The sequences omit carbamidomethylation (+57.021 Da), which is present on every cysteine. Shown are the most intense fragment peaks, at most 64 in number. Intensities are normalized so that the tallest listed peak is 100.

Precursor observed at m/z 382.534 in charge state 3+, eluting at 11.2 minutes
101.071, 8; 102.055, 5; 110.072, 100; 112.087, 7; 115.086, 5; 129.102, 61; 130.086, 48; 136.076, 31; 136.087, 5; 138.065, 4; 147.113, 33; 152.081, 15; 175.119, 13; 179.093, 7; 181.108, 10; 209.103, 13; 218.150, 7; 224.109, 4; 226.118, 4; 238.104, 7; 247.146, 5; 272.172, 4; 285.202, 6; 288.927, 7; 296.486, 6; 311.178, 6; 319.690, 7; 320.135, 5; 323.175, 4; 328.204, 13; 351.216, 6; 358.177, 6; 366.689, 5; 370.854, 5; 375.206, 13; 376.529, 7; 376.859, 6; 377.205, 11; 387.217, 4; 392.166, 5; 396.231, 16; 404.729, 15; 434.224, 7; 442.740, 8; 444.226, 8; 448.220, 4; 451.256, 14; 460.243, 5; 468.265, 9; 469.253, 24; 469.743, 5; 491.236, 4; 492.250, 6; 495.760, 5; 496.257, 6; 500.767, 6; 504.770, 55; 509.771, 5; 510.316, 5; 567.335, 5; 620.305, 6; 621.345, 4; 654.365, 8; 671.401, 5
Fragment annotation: 110.072 is imm(H), 504.770 is y9²⁺, 469.253 is y8²⁺, 404.729 is y7²⁺, 175.119 is y1, 209.103 is b2, 181.108 is a2, 468.265 is y4-NH3, 654.365 is y6-NH3, 238.104 is b4²⁺, 112.087 is imm(R-NH3), 376.529 is prec-H2O³⁺, 496.257 is y9-NH3²⁺, 376.859 is prec-NH3³⁺, 671.401 is y6, 320.135 is b3-H2O, 460.243 is y8-H2O²⁺, 495.760 is y9-H2O²⁺, 567.335 is y5-NH3, 102.055 is imm(E), 272.172 is y2
Rank 1: HAEHSVGRPR
Probability: 99%
Not ruled out: none close
Modified residues: none | Monoisotopic mass: 1144.5850 Da | Matched intensity: 42% | Bond coverage: 6 of 9 | Neutral mass: 1144.580 Da | Termini: one end was not made by the enzyme | Stretches of unproven order: S5-R8

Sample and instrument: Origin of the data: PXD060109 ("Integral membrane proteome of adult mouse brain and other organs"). Sample origin: Mus musculus. The sample: genotype: wild type; material: bladder; extract: integral membrane fraction (carbonate-extracted); time: adult. Peptides were produced with trypsin as the protease.